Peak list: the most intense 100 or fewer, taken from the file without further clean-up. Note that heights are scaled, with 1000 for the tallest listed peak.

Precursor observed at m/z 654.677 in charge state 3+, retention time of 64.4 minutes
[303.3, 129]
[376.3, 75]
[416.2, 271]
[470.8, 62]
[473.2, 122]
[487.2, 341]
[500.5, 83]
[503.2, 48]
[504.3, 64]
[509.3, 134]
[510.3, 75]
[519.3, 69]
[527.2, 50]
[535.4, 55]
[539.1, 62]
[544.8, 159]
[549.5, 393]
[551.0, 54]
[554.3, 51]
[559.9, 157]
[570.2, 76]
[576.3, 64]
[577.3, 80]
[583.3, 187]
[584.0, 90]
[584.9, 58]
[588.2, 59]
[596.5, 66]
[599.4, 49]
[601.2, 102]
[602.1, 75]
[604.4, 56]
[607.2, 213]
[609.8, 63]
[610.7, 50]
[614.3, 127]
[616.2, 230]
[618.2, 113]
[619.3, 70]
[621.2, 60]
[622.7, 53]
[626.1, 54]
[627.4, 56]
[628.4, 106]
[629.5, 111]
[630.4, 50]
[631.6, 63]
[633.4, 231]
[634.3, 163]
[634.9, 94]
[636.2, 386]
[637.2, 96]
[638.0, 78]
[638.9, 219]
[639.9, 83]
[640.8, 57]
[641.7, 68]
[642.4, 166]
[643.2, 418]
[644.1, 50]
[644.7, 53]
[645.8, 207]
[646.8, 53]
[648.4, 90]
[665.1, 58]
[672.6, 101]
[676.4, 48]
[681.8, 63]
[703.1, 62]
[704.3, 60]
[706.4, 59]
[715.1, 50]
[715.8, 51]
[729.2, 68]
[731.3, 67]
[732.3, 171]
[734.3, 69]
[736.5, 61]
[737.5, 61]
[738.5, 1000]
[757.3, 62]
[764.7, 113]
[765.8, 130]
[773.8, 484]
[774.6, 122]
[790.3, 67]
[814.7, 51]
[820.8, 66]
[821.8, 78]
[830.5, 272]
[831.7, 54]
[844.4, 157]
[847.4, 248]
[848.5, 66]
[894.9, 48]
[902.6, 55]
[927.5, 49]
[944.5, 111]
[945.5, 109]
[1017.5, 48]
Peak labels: 416.2 = y3 +LQR | 487.2 = y4 +A | 618.2 = y5 +M | 732.3 = y6 +N | 847.4 = y7 +D | 1017.5 = y8 +K[Acetyl] | 509.3 = y8++ | 559.9 = y9++ +T | 731.3 = b5 | 844.4 = b6 +L | 473.2 = b7++ +T | 738.5 = b11++ | 773.8 = b12++ +A | 830.5 = b13++ +L | 549.5 = b8-H2O++ | 848.5 = y7 13C
Candidate: [TMT6plex]-ETGVDLTK[Acetyl]DNMALQR
Confidence in the match: almost certain
Explained intensity: 34%
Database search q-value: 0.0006
Source protein: Stress-70 protein, mitochondrial (HSPA9, P38646)
Protein positions: 293-307
Organism: Homo sapiens

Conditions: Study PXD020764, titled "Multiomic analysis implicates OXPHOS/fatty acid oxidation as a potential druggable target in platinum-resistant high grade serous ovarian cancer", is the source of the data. Sample origin: Homo sapiens. The sample: material: cells; health: high grade serous ovarian cancer; extract: acetyl-lysine peptide enrichment (acetylome); multiplexed conditions: cell line pairs (platinum-sensitive and resistant), carboplatin 8 h, 24 h or vehicle, plus bridge channel. The peptides come from proteins digested with trypsin. The measurements used Orbitrap Fusion as the mass spectrometer and CID for fragmentation. Fragment masses are of low resolution, good to about 0.5 m/z.